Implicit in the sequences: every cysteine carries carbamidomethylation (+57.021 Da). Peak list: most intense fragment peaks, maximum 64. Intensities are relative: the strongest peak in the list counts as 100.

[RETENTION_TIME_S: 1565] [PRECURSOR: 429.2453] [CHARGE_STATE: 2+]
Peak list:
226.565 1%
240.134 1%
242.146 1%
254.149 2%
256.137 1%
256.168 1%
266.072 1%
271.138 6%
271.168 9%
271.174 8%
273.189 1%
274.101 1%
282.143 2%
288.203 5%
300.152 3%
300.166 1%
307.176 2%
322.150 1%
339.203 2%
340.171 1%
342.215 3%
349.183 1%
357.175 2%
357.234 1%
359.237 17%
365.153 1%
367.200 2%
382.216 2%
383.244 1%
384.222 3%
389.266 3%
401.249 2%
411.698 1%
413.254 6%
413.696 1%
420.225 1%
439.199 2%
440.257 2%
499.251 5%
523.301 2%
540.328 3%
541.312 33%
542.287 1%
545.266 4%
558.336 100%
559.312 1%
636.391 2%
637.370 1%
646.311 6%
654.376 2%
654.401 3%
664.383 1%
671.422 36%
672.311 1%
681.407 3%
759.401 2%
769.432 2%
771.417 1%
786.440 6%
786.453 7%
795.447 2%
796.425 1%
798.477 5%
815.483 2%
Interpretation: ADLQAALR
Assignment confidence: 0.99
Runners-up: none in contention
Formula: C36H64N12O12 | Share of listed intensity explained: 71% | Organism: Caulobacter vibrioides | Precursor neutral mass: 856.476 Da
Labelled peaks:
256.168,internal AAL
271.138,internal QAA
271.174,y_2-NH3
282.143,b_3-H2O
288.203,y_2
300.152,b_3
342.215,y_3-NH3
357.175,internal DLQ
359.237,y_3
384.222,internal LQAA
413.254,y_4-NH3
499.251,b_5
541.312,y_5-NH3
558.336,y_5
654.401,y_6-NH3
671.422,y_6
769.432,y_7-NH3
786.453,y_7

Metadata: Biological source: Caulobacter vibrioides NA1000. Sample details: strain: NA1000; material: whole cells. The enzyme used for digestion was trypsin. These spectra were measured on timsTOF Pro.